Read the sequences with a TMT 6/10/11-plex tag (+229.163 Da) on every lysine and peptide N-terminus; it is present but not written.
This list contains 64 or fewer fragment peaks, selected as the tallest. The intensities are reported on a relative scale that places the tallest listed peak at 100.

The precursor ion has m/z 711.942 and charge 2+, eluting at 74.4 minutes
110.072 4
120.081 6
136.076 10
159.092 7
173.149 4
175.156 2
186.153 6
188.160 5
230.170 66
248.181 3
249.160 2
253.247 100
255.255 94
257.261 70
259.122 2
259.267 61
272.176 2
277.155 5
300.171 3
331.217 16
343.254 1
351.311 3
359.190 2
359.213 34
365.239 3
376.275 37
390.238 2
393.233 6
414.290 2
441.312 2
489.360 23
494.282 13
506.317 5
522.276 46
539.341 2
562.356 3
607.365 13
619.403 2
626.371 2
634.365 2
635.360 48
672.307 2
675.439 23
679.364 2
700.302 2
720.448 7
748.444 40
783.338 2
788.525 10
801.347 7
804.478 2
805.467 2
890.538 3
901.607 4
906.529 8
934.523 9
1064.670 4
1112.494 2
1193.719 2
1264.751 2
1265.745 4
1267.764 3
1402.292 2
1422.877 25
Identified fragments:
immonium Y: 136.076
immonium W: 159.092
tag ion: 230.170
a1: 331.217
b1: 359.213
y1: 376.275
int. YLL: 390.238
y2: 489.360
a2: 494.282
b2: 522.276
a3: 607.365
b3: 635.360
y3: 675.439
a4: 720.448
b4: 748.444
y4: 788.525
y5: 901.607
a5: 906.529
b5: 934.523
y6: 1064.670
precursor: 1422.877
Rank 1: EYLLWLK
Posterior probability: 99%
PTMs: only the fixed ones
Formula: C65[13C]8H113N11[15N]2O15
Cleavages seen: 6 of 6
Protein match: Mitochondrial glycoprotein (KIW84_034391, A0A9D4XZC5)
Protein positions: 238-244
Organism: Pisum sativum
Neutral mass: 1421.869 Da

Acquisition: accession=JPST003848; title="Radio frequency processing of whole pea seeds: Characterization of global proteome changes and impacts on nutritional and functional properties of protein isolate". Source organism: Lathyrus oleraceus subsp. oleraceus. Sample details: material: seed protein isolate. For digestion, trypsin was used. Acquisition was done on Q Exactive.